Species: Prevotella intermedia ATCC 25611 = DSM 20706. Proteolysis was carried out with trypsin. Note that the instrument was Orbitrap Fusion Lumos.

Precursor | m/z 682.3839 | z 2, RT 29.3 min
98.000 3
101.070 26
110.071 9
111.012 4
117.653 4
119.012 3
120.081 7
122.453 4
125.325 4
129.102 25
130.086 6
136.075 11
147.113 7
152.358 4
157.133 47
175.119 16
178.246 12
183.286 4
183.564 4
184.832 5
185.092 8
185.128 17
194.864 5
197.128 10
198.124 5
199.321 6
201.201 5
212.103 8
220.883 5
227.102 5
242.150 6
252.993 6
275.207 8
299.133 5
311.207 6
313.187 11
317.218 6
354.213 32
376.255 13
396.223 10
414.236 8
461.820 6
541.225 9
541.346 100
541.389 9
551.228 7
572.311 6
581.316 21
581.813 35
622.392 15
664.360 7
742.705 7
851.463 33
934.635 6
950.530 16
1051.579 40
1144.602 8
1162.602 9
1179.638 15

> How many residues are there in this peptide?
Number of residues: 12.

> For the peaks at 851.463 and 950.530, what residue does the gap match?
Spacing 99.067 -> valine (V), residue mass 99.068.

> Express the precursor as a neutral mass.
1362.753 Da, obtained as 2 × (m/z − 1.00728).

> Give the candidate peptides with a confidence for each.
ALQTVNDVFTKK (firm)

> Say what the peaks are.
101.070 Imm-Q
120.081 Imm-F
129.102 y1-H2O
130.086 y1-NH3
147.113 y1
157.133 a2
185.128 b2
242.150 internal LQ
275.207 y2
313.187 b3
376.255 y3
396.223 b4-H2O
414.236 b4
581.316 y10-H2O^2
581.813 y10-NH3^2
622.392 y5
851.463 y7
950.530 y8
1051.579 y9
1162.602 y10-NH3
1179.638 y10

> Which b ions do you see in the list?
b2, b3 and b4.